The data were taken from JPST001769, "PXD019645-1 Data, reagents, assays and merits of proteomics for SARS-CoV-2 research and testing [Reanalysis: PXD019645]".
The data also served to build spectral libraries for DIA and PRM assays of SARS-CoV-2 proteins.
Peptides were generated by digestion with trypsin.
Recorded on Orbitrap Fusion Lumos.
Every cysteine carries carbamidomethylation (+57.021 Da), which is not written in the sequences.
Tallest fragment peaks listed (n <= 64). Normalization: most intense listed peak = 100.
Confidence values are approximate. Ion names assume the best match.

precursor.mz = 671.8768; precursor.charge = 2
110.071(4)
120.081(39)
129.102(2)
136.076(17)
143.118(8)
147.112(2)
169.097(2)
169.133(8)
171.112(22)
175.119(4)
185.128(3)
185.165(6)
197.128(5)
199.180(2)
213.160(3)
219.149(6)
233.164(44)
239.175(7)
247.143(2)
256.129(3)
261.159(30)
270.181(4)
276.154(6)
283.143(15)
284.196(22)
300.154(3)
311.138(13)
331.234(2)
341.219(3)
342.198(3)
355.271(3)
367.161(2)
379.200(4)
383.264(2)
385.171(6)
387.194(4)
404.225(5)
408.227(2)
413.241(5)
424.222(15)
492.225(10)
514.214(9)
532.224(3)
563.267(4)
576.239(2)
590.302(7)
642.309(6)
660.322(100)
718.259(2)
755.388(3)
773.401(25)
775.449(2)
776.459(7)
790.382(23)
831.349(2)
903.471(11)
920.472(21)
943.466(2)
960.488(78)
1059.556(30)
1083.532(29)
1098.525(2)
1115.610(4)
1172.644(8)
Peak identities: {"143.118": "a2", "171.112": "b2", "175.119": "y1", "270.181": "int. LVG", "284.196": "b3", "300.154": "int. GLE", "341.219": "int. ALVG", "355.271": "a4", "383.264": "b4", "387.194": "y3-NH3", "404.225": "y3", "590.302": "y4", "790.382": "y6", "903.471": "y7", "943.466": "y8-NH3", "960.488": "y8", "1059.556": "y9", "1172.644": "y10"}
Peptide call: VALVGLEAWTQR (99%)
Modifications: none | Chemical formula: C61H99N17O17 | Theoretical neutral mass: 1341.7405 Da | Precursor mass error: -1.1 ppm | Bond coverage: 8 of 11 | Neutral mass: 1341.739 Da | Order not shown by the fragments: V1-A2, E7-A8, T10-Q11